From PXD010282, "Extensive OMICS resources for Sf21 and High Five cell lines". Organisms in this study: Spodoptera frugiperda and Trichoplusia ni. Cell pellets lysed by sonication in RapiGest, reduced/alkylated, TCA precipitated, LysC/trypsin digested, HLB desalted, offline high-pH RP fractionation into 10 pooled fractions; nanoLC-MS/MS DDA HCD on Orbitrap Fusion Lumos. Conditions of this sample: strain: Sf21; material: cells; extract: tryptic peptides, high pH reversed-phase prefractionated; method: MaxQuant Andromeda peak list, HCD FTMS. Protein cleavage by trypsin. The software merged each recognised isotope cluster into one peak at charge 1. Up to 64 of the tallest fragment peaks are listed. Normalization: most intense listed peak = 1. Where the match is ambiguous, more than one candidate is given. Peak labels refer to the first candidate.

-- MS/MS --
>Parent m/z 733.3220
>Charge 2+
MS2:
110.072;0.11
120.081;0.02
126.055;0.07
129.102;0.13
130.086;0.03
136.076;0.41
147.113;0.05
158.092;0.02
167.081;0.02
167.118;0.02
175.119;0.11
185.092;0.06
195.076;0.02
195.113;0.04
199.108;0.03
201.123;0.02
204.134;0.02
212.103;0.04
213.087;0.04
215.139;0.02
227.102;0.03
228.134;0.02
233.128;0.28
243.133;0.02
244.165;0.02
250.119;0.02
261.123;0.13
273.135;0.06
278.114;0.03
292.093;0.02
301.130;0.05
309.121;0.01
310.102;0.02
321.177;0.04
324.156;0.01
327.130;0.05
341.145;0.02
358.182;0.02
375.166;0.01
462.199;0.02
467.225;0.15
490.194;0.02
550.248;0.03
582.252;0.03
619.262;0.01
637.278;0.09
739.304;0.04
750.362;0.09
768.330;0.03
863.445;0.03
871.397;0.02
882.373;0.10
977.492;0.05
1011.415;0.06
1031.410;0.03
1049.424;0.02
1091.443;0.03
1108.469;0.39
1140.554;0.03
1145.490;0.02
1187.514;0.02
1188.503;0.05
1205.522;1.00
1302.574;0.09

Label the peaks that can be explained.
1205.52 → y9
136.08 → imm. Y
1108.47 → y8
233.13 → a2
467.23 → y3
261.12 → b2
175.12 → y1
882.37 → y6
1302.57 → y10
1011.42 → y7
273.14 → internal-NW-CO
1188.50 → y9-NH3
301.13 → internal-NW
739.30 → internal-PPENWD
195.11 → internal-PP
768.33 → y5
227.10 → internal-PE
199.11 → internal-PE-CO
582.25 → y4
1091.44 → y8-NH3
341.15 → internal-PEN
167.12 → internal-PP-CO
158.09 → y1-NH3
1187.51 → y9-H2O
324.16 → internal-PPE

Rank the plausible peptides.
YPPPENWDYER
Assignment confidence: 99%

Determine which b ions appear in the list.
b2.

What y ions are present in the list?
y1, y3, y4, y5, y6, y7, y8, y9 and y10.